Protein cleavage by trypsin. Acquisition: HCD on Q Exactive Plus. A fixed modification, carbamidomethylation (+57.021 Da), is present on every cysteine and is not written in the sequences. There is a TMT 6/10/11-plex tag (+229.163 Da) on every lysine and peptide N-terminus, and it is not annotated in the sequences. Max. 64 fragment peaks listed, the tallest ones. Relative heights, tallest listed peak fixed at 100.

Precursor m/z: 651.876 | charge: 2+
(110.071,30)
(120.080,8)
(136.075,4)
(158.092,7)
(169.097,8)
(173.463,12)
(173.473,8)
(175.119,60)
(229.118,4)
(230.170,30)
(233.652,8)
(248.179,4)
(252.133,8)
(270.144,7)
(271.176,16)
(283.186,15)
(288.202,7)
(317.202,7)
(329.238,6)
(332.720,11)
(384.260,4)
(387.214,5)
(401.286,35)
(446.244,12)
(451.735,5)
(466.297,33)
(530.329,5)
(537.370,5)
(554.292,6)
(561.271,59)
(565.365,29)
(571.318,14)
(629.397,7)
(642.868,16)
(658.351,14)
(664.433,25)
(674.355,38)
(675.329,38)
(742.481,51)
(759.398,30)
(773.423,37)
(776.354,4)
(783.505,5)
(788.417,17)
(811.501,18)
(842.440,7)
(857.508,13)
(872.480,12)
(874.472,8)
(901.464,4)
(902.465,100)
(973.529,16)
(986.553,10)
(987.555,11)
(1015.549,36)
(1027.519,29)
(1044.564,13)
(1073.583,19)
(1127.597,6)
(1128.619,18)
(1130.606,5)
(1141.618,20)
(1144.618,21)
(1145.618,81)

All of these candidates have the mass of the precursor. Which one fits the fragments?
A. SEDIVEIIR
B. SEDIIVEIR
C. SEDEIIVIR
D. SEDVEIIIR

Pick A, SEDIVEIIR. Looking at matched b and y ions, we get 15 for A, 12 for B, 10 for C and 12 for D.

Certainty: very strong, 99%
Assigned peaks: b6 at 902.465 | y1 at 175.119 | b3 at 561.271 | y6 at 742.481 | b4 at 674.355 | b5 at 773.423 | b7 at 1015.549 | y3 at 401.286 | whole tag at 230.170 | parent-18(2+) at 642.868 | y2-17 at 271.176 | y7 at 857.508 | b2 at 446.244 | a7 at 987.555 | y8 at 986.553 | a6 at 874.472 | y5 at 629.397 | b1 at 317.202 | y1-17 at 158.092 | y2 at 288.202 | y4 at 530.329 | int. DI at 229.118 | y3-17 at 384.260
Probable co-eluting peptide: VHVVFPATITSPGLER, 3+, precursor 651.38. Ions: b2 at 466.297 | b3 at 565.365 | y5 at 571.318 | y6 at 658.351 | b4 at 664.433 | y7 at 759.398 | b5 at 811.501 | y8 at 872.480 | y9 at 973.529 | y10 at 1044.564 | y11 at 1141.618